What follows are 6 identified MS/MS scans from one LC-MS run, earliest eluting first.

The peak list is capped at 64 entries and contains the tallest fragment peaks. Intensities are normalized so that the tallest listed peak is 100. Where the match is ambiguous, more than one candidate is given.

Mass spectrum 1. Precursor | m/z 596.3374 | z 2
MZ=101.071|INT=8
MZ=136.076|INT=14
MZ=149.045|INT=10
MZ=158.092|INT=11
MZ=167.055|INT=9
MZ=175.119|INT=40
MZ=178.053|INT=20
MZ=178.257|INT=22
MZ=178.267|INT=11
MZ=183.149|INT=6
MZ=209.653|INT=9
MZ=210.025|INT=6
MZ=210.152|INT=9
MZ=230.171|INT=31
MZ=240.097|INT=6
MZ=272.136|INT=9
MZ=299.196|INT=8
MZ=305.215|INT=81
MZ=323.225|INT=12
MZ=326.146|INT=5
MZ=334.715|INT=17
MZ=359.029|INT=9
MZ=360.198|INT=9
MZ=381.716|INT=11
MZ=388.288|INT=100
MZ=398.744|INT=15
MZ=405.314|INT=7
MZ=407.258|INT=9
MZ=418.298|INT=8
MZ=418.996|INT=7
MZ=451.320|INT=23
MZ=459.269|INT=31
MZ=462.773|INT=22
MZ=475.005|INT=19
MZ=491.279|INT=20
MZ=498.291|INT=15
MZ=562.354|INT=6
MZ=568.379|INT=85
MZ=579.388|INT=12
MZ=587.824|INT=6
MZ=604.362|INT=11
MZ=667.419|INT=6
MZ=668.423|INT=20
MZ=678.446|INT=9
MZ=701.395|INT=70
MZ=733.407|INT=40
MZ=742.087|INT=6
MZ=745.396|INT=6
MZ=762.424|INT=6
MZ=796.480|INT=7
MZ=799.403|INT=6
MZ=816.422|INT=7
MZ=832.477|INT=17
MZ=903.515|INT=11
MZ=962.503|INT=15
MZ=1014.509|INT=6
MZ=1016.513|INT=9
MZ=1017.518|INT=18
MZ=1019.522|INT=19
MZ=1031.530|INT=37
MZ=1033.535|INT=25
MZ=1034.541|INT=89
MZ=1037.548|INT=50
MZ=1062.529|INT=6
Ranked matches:
- [+304.2071]-ADLEVANR | secure, 99%
Modified residues: a TMTpro tag on the N-terminus; Calculated monoisotopic mass: 1190.6580 Da; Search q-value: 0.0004; Stretches of unproven order: none
Peaks accounted for: y1-NH3 = 158.092; y1 = 175.119; y2-NH3 = 272.136; cleaved tag = 305.215; y3 = 360.198; y4 = 459.269; b2 = 491.279; parent-NH3²⁺ = 587.824; b3 = 604.362; y6 = 701.395; b4 = 733.407; y7-NH3 = 799.403; y7 = 816.422; b5 = 832.477; b6 = 903.515

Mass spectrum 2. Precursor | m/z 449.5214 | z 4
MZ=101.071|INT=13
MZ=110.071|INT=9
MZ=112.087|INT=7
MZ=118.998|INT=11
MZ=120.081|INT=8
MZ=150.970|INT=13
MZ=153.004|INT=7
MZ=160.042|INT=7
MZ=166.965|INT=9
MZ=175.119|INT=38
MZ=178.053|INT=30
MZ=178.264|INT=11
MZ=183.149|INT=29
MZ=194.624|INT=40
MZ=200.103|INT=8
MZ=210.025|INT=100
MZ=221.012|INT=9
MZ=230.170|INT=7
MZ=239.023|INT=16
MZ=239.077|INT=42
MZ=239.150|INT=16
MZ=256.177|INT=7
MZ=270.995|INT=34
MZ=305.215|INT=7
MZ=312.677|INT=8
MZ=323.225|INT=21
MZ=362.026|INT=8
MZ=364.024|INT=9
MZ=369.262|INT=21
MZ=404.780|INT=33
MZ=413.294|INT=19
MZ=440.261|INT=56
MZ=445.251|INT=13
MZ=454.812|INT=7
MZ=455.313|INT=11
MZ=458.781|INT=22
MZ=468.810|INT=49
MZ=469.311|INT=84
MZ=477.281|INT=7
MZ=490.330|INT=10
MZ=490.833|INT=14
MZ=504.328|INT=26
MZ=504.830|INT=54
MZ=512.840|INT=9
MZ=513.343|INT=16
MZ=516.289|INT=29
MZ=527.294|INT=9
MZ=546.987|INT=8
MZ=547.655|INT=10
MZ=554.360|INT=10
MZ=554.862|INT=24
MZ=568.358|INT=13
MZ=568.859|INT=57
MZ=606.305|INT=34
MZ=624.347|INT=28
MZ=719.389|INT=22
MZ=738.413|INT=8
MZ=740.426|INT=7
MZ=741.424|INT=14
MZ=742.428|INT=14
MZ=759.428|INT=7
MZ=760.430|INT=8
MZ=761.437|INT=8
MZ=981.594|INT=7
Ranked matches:
- [+304.2071]-RNILDVRPPASPR | probable, 90%
Modified residues: a TMTpro tag on the N-terminus; Calculated monoisotopic mass: 1794.0549 Da; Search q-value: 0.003; Stretches of unproven order: R1-D5, V6-R7, P9-P12
Peaks accounted for: imm R-NH3 = 112.087; y1 = 175.119; cleaved tag = 305.215; y6²⁺ = 312.677; y8²⁺ = 440.261; b5²⁺ = 458.781; y5 = 527.294; y6 = 624.347

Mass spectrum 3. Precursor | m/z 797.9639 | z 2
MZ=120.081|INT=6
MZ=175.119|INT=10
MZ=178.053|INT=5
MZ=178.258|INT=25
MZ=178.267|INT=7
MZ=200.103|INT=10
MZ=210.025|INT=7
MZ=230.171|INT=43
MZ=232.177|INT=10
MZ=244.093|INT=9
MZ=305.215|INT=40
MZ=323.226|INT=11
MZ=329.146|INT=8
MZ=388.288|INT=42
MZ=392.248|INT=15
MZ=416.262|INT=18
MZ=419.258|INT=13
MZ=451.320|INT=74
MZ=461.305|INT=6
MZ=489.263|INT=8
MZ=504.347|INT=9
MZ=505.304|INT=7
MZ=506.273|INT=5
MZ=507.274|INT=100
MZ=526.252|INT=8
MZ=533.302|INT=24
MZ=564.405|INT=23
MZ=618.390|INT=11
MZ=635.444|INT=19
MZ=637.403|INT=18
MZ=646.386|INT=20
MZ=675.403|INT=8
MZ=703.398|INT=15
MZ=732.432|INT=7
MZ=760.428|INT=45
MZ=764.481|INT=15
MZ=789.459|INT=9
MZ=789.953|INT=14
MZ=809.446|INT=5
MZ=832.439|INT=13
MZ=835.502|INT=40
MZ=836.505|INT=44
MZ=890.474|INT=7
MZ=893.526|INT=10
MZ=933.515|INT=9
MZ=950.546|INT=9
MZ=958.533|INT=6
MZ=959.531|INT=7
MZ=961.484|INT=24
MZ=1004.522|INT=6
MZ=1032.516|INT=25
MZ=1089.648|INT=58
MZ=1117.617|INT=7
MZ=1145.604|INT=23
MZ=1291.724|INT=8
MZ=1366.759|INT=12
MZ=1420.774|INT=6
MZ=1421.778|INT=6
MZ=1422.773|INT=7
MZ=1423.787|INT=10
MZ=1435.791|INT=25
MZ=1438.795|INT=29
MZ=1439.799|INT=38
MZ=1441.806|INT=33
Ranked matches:
- [+304.2071]-NNLNPTWK[+304.2071] | secure, 99%
Modified residues: a TMTpro tag on the N-terminus and a TMTpro tag on K8; Calculated monoisotopic mass: 1593.9124 Da; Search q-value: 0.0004; Stretches of unproven order: P5-T6
Peaks accounted for: cleaved tag = 305.215; b1 = 419.258; y1 = 451.320; a2 = 505.304; b2 = 533.302; a3 = 618.390; y2 = 637.403; b3 = 646.386; a4 = 732.432; b4 = 760.428; parent-NH3²⁺ = 789.459; y4 = 835.502; b6 = 958.533
Looks chimeric with: [+304.2071]-SDPVEEAIK[+304.2071], charge 2, m/z 798.46; its peaks: b2 = 507.274; y2 = 564.405; y3 = 635.444; b4 = 703.398; y4 = 764.481; b5 = 832.439; y5 = 893.526; b6 = 961.484; b7 = 1032.516; y7 = 1089.648; b8 = 1145.604

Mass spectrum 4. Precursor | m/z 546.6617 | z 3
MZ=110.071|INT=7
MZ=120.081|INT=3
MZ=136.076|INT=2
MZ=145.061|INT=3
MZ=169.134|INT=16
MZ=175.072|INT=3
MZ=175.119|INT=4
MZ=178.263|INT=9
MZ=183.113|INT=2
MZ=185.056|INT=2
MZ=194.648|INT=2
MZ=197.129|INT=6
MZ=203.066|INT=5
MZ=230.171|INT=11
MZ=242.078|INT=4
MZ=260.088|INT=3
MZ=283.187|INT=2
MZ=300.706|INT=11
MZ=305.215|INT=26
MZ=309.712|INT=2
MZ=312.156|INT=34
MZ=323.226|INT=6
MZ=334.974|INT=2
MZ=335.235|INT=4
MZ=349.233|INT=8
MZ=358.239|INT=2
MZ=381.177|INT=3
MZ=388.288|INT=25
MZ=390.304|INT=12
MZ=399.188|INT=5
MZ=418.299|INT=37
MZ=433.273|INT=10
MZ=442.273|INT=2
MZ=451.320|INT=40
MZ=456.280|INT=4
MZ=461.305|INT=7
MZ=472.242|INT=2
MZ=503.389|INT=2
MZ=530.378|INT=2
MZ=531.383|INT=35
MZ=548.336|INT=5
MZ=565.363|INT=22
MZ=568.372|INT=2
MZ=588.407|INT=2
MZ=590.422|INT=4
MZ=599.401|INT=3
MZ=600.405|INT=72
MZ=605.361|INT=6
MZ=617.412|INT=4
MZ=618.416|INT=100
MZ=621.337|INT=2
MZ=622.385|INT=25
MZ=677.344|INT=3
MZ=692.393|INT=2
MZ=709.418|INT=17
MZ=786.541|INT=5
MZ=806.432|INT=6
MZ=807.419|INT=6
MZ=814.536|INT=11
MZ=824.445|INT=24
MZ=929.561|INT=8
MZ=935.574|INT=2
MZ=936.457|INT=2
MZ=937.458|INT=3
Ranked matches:
- [+304.2071]-ILSPVDSGNK[+304.2071] | secure, 99%
Modified residues: a TMTpro tag on the N-terminus and a TMTpro tag on K10; Calculated monoisotopic mass: 1636.9645 Da; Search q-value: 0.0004; Stretches of unproven order: P4-V5
Peaks accounted for: int SG = 145.061; int PV-CO = 169.134; int DS-CO = 175.072; int DS-H2O = 185.056; int PV = 197.129; int DS = 203.066; int DSG-H2O = 242.078; int DSG = 260.088; y2²⁺ = 283.187; cleaved tag = 305.215; int PVD = 312.156; a1 = 390.304; int SPVD = 399.188; b1 = 418.299; y1 = 451.320; a2 = 503.389; b2 = 531.383; y2-NH3 = 548.336; y2 = 565.363; a3 = 590.422; b3-H2O = 600.405; y3-NH3 = 605.361; b3 = 618.416; y3 = 622.385; y4-NH3 = 692.393; y4 = 709.418; a5 = 786.541; y5-H2O = 806.432; y5-NH3 = 807.419; b5 = 814.536; y5 = 824.445; b6 = 929.561

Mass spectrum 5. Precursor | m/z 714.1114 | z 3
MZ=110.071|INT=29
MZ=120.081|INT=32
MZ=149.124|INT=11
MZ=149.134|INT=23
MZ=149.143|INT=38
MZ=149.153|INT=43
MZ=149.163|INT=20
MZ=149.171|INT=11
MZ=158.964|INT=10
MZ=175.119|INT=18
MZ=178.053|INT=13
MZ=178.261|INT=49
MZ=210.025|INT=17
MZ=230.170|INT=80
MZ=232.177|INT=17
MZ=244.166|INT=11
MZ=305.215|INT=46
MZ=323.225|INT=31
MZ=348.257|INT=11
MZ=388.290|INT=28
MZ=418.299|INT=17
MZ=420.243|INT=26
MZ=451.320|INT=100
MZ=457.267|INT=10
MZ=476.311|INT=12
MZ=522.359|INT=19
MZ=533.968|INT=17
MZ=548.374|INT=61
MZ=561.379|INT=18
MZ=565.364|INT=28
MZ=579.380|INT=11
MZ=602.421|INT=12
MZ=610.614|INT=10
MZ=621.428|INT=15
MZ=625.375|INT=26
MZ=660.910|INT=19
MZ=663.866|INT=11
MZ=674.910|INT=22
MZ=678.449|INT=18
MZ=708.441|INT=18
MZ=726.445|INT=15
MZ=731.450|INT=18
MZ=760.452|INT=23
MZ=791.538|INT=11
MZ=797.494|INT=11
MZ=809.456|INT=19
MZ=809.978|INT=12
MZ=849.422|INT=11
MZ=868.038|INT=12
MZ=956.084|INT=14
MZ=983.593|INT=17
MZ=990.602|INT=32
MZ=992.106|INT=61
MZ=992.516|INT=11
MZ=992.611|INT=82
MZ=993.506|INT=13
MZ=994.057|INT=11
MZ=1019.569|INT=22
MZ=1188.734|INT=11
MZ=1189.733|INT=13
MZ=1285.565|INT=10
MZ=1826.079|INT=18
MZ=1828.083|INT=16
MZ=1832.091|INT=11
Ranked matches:
- [+304.2071]-TLGIK[+304.2071]GPEDVAK[+304.2071] | secure, 99%
Modified residues: a TMTpro tag on the N-terminus, a TMTpro tag on K5 and a TMTpro tag on K12; Calculated monoisotopic mass: 2139.3085 Da; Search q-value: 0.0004; Stretches of unproven order: L2-I4, G6-D9
Peaks accounted for: cleaved tag = 305.215; y1 = 451.320; y2 = 522.359; a3 = 548.374; b5²⁺ = 561.379; y3 = 621.428; parent-NH3³⁺ = 708.441; y8²⁺ = 726.445; b9²⁺ = 760.452; b10²⁺ = 809.978; y11²⁺ = 868.038; y7 = 1019.569

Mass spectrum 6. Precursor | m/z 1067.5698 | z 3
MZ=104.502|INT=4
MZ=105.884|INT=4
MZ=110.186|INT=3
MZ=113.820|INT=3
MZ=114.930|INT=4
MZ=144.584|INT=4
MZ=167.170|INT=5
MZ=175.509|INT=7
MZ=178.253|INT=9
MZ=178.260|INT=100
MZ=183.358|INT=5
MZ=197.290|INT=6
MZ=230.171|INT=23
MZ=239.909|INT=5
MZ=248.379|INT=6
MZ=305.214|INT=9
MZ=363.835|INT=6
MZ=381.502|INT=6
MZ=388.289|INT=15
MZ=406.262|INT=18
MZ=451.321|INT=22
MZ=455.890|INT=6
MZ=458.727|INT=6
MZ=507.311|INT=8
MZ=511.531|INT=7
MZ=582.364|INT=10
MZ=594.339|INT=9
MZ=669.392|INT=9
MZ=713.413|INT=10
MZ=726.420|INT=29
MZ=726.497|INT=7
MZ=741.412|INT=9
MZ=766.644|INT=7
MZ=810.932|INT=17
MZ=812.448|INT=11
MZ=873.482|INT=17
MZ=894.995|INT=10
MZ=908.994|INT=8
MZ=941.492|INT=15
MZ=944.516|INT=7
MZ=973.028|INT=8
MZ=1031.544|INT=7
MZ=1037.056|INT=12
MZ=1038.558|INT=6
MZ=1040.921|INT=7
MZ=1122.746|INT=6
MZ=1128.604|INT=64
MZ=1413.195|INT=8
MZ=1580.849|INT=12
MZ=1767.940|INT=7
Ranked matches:
- [+304.2071]-TTSFAESC[+57.0215]K[+304.2071]PVQQPSAFGSMK[+304.2071] | secure, 99%
Modified residues: a TMTpro tag on the N-terminus, carbamidomethylation on C8, a TMTpro tag on K9 and a TMTpro tag on K21; Calculated monoisotopic mass: 3199.6827 Da; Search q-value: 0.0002; Stretches of unproven order: S7-K9, P10-V11
Peaks accounted for: cleaved tag = 305.214; b1 = 406.262; y1 = 451.321; b2 = 507.311; y2 = 582.364; b3 = 594.339; y3 = 669.392; a4 = 713.413; y4 = 726.420; b4 = 741.412; b9²⁺ = 810.932; b5 = 812.448; y5 = 873.482; b11²⁺ = 908.994; b6 = 941.492; y6 = 944.516; b12²⁺ = 973.028; y7 = 1031.544; b13²⁺ = 1037.056; y8 = 1128.604; y12 = 1580.849

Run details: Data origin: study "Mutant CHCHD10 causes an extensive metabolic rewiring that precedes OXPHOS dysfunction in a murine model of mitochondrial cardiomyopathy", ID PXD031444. The sample comes from Mus musculus. Digestion protease: trypsin. MS instrument: Orbitrap Fusion Lumos | fragmentation: HCD.